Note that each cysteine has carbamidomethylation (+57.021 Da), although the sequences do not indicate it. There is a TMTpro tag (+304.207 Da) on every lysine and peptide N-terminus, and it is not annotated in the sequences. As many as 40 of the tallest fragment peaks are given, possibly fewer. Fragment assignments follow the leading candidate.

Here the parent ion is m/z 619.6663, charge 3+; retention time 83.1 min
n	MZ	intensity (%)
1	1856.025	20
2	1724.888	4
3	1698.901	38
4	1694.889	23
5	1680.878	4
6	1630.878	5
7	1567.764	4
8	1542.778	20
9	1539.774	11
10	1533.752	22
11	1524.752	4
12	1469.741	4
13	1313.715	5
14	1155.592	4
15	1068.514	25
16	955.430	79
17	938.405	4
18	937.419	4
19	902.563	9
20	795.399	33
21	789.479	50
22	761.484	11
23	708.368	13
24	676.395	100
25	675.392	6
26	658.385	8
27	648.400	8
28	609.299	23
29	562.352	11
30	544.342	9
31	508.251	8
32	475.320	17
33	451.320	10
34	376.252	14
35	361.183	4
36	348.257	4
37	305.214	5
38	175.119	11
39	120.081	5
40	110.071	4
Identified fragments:
175.119  y1
361.183  y3
508.251  y4
609.299  y5
708.368  y6
795.399  y7
955.430  y8
1068.514  y9
376.252  b1
475.320  b2
562.352  b3
676.395  b4
789.479  b5
902.563  b6
937.419  y8-H2O
938.405  y8-NH3
544.342  b3-H2O
658.385  b4-H2O
348.257  a1
648.400  a4
761.484  a5
120.081  imm. F
305.214  tag ion
ID: AVSNIICSVTFGER
Chance of being right: 0.99
Modifications: only the fixed ones | Elemental formula: C74[13C]7H134N20[15N]2O25S | Calculated monoisotopic mass: 1855.9787 Da | Error: -0.9 ppm | Cleavages seen: 12 of 13 | Residues whose order the peaks leave open: G12-E13

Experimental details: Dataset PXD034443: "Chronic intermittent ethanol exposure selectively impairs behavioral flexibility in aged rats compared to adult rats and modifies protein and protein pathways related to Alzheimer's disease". Organism of origin: Rattus norvegicus. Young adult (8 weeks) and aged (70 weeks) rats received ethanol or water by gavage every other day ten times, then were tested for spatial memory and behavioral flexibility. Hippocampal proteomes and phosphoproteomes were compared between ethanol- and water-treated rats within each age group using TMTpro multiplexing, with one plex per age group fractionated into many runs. The sample: material: hippocampus; time: aged (70 weeks old at start); tmt mix: ethanol gavage and water gavage rats; fraction: 13. The enzyme used for digestion was trypsin. Acquired on Q Exactive HF.